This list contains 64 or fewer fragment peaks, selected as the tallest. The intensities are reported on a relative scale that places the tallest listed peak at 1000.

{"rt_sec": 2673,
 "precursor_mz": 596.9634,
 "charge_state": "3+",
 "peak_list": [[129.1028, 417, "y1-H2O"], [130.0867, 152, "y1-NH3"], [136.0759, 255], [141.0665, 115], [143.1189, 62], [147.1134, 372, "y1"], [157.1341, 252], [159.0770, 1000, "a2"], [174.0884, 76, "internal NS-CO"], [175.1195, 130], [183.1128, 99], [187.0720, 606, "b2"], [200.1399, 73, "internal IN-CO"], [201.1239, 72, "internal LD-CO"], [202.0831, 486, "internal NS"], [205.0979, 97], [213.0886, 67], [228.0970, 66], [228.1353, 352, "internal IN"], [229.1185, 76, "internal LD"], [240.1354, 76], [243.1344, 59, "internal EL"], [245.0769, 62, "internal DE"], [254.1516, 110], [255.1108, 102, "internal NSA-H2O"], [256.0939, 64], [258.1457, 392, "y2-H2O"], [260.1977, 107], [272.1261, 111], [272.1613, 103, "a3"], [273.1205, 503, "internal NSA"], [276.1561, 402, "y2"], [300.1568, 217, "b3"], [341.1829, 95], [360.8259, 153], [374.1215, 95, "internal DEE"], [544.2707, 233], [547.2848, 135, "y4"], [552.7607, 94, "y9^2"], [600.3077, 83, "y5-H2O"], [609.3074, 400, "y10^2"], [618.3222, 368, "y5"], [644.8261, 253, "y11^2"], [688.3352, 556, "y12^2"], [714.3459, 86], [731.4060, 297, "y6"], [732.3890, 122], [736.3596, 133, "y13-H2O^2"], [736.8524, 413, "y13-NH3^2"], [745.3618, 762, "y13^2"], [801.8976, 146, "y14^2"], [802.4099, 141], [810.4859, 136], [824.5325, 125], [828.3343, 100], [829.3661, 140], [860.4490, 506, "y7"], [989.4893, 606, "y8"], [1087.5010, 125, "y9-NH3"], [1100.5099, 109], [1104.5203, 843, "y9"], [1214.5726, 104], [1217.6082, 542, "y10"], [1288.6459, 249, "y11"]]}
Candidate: DAINSALDEELARDEK
Posterior probability: 99%
Other possibilities: none close
Mods: none | Elemental formula: C73H121N21O31 | Theoretical neutral mass: 1787.8537 Da | Error: +8.2 ppm | Share of listed intensity explained: 79% | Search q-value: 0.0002 | Protein's organism: Dictyostelium discoideum | Observed mass: 1787.868 Da | Order taken from the database: D1-A2, R13-D14

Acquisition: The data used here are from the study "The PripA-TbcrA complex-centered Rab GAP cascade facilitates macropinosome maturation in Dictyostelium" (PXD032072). Biological source: Dictyostelium discoideum. The study identifies the PripA-TbcrA complex acting as a Rab GAP cascade during macropinosome maturation in Dictyostelium. Proteins bound to PripA-GFP were pulled down with anti-GFP beads, separated by SDS-PAGE, and each lane was cut into three slices for LC-MS/MS. The digesting enzyme was trypsin. These are HCD spectra acquired on Q Exactive.